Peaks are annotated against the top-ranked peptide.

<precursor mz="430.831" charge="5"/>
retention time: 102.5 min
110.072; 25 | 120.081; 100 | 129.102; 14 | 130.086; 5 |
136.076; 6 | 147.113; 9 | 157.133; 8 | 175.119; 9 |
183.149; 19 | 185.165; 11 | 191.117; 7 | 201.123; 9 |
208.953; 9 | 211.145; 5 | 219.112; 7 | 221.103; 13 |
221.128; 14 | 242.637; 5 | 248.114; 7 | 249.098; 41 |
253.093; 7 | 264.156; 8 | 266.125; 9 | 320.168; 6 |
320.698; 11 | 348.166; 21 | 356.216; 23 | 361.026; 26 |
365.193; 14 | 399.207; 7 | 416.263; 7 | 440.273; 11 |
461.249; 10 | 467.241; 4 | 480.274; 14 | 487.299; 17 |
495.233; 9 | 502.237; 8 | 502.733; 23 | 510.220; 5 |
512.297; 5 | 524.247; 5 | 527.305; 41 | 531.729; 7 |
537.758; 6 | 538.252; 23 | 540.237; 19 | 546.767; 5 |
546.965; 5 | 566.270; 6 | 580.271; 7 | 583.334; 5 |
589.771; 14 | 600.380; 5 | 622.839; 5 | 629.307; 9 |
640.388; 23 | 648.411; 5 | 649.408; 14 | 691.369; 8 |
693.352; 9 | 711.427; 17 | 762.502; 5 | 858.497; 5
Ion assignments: 147.113 [y1 +K], 440.273 [y3 +HR], 527.305 [y4 +S], 264.156 [y4^2], 640.388 [y5 +L], 320.698 [y5^2], 711.427 [y6 +A], 356.216 [y6^2], 858.497 [y7 +F], 480.274 [y8^2 +T], 622.839 [y11^2 +DAV], 691.369 [y12^2 +H], 461.249 [y12^3], 546.965 [y15^3 +ASV], 266.125 [b2 +QH], 365.193 [b3 +V], 546.767 [b10^2], 129.102 [y1-H2O], 130.086 [y1-NH3], 248.114 [b2-H2O], 249.098 [b2-NH3], 348.166 [b3-NH3], 495.233 [b4-NH3], 566.270 [b5-NH3], 502.237 [b9-H2O^2], 502.733 [b9-NH3^2], 537.758 [b10-H2O^2], 538.252 [b10-NH3^2], 191.117 [internal-FA-CO], 201.123 [internal-VT], 219.112 [internal-FA], 253.093 [internal-HD], 110.072 [immonium H], 120.081 [immonium F]
Best hit: QHVFASVHDAVTFALSHRK 0.99
PTMs: none
Molecular formula: C97H148N30O26
Explained intensity: 66%
Backbone bonds with an ion: 13 of 18
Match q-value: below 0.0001
Protein match: Solute carrier family 26 member 6 (Slc26a6, Q8CIW6)
Residues: 728-746
Species: Mus musculus
Order not shown by the fragments: Q1-H2, A5-V7, D9-A10, H17-R18

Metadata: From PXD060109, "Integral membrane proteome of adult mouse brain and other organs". Sample source (organism): Mus musculus. Recorded for this sample: genotype: wild type; material: intestine; extract: integral membrane fraction (carbonate-extracted); time: adult. Digestion protease: trypsin.